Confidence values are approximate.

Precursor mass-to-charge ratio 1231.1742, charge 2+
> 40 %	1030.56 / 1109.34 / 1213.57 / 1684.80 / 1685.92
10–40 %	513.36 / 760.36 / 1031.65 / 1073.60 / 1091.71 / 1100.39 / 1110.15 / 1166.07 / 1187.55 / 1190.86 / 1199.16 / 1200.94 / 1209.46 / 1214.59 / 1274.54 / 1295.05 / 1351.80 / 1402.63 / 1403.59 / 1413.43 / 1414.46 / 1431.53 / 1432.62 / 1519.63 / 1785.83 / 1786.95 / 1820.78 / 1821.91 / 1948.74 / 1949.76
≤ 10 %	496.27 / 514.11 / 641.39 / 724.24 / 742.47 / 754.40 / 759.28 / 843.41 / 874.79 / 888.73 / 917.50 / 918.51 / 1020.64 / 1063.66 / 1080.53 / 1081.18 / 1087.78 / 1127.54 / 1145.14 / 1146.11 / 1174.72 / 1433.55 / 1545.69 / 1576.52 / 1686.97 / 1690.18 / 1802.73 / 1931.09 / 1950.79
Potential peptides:
1) IMGPNYTPGKKEDLYLKPIQR (prob. 99%)
Modifications: none
Intensity explained: 55%
Bonds covered: 11 of 20
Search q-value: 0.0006
From protein: Elongation factor 2 (EEF2, P13639)
Neutral mass: 2460.334 Da
Order taken from the database: P4-Y6, P8-K10, E12-D13, K17-R21
Interpreted peaks: y5 (641.39), y6 (754.40), b7-H2O (759.28), y14 2+ (843.41), y7 (917.50), y7 iso1 (918.51), y8 (1030.56), y8 iso1 (1031.65), y18 2+ (1080.53), y19 2+ (1109.34), y9-H2O (1127.54), y20 2+ (1174.72), b11 (1187.55), y10 (1274.54), y11 (1402.63), y11 iso1 (1403.59), b13-H2O (1413.43), b13 (1431.53), b13 iso1 (1432.62), y14 (1684.80), y14 iso1 (1685.92), y15 (1785.83), y15 iso1 (1786.95), b16-H2O (1802.73), b16 (1820.78), b16 iso1 (1821.91), b17 or y16 (1948.74)

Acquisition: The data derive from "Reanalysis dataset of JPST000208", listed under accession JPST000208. Organism of origin: Homo sapiens. Sample conditions: material: cultured cells; health: colorectal cancer; mixed cell lines: SW480 (non-metastatic) and SW620 (metastatic). Cleavage enzyme: trypsin. Instrument of acquisition: LTQ Orbitrap Velos. Fragment tolerance: 0.5 m/z.